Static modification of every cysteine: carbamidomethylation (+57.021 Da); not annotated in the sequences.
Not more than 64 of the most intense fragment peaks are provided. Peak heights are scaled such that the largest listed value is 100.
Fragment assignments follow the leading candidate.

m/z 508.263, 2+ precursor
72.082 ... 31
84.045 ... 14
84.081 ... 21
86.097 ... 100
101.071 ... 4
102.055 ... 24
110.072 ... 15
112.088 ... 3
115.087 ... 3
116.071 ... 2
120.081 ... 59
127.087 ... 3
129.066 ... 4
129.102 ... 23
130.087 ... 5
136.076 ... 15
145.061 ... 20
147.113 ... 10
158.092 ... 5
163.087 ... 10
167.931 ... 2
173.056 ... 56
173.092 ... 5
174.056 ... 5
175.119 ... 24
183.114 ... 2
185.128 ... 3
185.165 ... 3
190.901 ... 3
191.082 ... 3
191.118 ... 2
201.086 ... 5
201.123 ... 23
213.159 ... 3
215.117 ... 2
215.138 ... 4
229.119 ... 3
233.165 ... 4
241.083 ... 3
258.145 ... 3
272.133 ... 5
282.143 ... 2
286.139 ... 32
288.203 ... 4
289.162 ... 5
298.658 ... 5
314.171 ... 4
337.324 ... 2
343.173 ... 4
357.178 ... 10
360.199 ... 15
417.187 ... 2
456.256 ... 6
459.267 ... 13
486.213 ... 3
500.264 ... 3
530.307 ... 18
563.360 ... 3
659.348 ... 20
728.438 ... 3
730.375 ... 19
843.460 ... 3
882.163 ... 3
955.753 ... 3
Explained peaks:
m/z 72.082: Imm-V
m/z 84.045: Imm-E-H2O
m/z 86.097: Imm-L/I
m/z 101.071: int. AG-CO
m/z 102.055: Imm-E
m/z 112.088: Imm-R-NH3
m/z 129.066: int. AG
m/z 145.061: a(1)
m/z 158.092: y(1)-NH3
m/z 173.056: b(1)
m/z 173.092: int. AE-CO
m/z 175.119: y(1)
m/z 185.128: int. LA
m/z 201.086: int. AE
m/z 215.117: y(2)-NH3
m/z 258.145: a(2)
m/z 272.133: y(3)-NH3
m/z 286.139: b(2)
m/z 289.162: y(3)
m/z 314.171: int. LAE
m/z 343.173: y(4)-NH3
m/z 357.178: b(3)
m/z 360.199: y(4)
m/z 459.267: y(5)
m/z 486.213: b(4)
m/z 530.307: y(6)
m/z 659.348: y(7)
m/z 730.375: y(8)
m/z 843.460: y(9)
Candidate peptides:
1) [+43.0058]-ELAEAVAGGR (0.99)
Modified residues: carbamylation on the N-terminus; Bond coverage: 8 of 9; Protein match: SUMO-activating enzyme subunit 2 (UBA2, Q9UBT2); Residues: 10-19; Observed mass: 1014.511 Da

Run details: Taxon: Homo sapiens. Digestion was done with trypsin. The fragmentation method was HCD.